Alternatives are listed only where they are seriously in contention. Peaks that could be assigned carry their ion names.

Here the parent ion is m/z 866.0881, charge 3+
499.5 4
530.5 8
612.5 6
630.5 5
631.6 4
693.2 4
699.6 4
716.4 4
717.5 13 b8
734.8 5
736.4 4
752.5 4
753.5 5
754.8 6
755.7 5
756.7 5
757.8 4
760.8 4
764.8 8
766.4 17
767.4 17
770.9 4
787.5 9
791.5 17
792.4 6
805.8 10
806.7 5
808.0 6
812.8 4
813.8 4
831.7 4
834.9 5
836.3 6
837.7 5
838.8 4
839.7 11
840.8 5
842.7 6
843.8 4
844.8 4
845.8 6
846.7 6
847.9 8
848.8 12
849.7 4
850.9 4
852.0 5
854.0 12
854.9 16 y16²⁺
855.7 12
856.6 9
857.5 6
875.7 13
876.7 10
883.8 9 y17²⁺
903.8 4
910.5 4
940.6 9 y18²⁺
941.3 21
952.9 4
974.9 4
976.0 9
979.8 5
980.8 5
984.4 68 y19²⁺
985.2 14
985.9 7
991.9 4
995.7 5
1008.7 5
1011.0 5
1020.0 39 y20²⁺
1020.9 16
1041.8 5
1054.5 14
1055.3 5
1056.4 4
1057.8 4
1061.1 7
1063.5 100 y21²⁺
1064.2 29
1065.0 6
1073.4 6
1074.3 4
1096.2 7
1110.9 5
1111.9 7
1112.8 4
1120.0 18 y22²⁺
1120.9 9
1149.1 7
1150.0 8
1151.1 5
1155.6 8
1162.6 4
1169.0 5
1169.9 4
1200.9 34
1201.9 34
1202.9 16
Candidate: ASEALSASNGDITTAVEILSSSQAHH
Estimated probability: 0.90
Alternatives: none
Modified residues: none | Molecular formula: C107H174N32O43 | Share of listed intensity explained: 28% | Backbone bonds with an ion: 7 of 25 | Precursor neutral mass: 2595.242 Da | Residues the ladder does not order: A1-A4, D11-H26

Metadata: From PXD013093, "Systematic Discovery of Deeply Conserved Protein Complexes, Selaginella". Sample source (organism): Selaginella moellendorffii. Sample details: run type: fraction series; material: green tissue; extract: native protein extract, size exclusion chromatography; fraction: SEC fraction 06. The peptides result from digestion with trypsin. The instrument used was Orbitrap Fusion Lumos. Fragment masses are of low resolution, good to about 0.5 m/z.